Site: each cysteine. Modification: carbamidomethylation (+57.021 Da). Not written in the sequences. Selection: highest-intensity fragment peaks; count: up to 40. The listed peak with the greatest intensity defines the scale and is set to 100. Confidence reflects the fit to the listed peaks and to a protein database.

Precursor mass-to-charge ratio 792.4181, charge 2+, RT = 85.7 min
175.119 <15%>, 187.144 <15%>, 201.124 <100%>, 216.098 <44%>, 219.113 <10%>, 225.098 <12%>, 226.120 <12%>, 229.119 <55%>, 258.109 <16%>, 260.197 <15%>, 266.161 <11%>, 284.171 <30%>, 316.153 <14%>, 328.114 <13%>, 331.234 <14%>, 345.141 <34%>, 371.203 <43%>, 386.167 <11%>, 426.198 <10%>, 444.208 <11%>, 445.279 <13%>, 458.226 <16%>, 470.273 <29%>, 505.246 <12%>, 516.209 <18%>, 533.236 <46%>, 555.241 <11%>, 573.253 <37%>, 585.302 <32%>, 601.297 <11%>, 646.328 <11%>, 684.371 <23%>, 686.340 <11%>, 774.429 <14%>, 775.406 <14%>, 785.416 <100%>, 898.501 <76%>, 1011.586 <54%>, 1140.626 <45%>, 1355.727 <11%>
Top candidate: DLSQELITVDVSHK
Estimated confidence: very high
PTMs: none
Error: +0.9 ppm
Intensity explained: 77%
Fragment ions: 201.124 is a2, 216.098 is internal-SQ, 225.098 is internal-SH, 229.119 is b2, 258.109 is internal-QE, 266.161 is y2-H2O, 284.171 is y2, 316.153 is b3, 345.141 is internal-SQE, 371.203 is y3, 426.198 is b4-H2O, 444.208 is b4, 458.226 is internal-LSQE, 470.273 is y4, 555.241 is b5-H2O, 573.253 is b5, 585.302 is y5, 684.371 is y6, 686.340 is b6, 785.416 is y7, 898.501 is y8, 1011.586 is y9, 1140.626 is y10, 1355.727 is y12

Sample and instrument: Sample organism: Bombyx mori. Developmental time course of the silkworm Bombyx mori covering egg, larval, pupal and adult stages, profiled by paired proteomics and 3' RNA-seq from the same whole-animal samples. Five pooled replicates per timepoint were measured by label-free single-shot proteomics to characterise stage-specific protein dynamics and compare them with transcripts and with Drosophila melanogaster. Recorded for this sample: material: whole animal; time: egg, freshly laid (white); stage: egg. Enzyme: trypsin. MS2 spectra: HCD, acquired on Orbitrap Exploris 480.